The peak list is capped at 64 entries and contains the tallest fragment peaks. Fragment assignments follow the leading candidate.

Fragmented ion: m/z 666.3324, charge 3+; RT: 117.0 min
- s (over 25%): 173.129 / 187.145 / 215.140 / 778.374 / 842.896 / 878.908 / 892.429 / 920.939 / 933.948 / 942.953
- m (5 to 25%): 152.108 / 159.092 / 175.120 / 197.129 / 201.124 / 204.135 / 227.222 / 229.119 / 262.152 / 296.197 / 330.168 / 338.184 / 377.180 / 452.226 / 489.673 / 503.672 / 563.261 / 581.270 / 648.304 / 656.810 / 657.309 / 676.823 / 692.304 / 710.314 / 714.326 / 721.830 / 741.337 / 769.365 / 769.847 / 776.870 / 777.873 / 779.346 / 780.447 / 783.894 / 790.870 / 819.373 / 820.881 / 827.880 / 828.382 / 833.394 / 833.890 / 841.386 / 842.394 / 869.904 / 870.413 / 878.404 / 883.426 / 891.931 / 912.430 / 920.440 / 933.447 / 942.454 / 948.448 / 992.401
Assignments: 204.135 [y2+], 777.873 [y14++], 842.394 [y15++], 891.931 [y16++], 942.454 [y17++], 215.140 [b2+], 769.365 [y14-NH3++], 833.394 [y15-H2O++], 933.447 [y17-H2O++], 933.948 [y17-NH3++], 197.129 [b2-H2O+], 296.197 [b3-H2O+], 187.145 [a2+], 330.168 [internal TVE]
Sequences that fit: {"ITVELESVTNLLNEAEGK with a calcium ion in place of two protons (+37.947 Da); the site is not settled": "outside chance"}
Precursor neutral mass: 1995.975 Da

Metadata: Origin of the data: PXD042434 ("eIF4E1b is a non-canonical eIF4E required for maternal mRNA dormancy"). The sample comes from Danio rerio. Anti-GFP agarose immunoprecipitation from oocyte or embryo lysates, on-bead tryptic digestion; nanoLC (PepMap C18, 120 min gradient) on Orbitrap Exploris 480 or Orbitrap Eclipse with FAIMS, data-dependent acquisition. Peptides were generated by digestion with trypsin. The peptide ions were fragmented by HCD.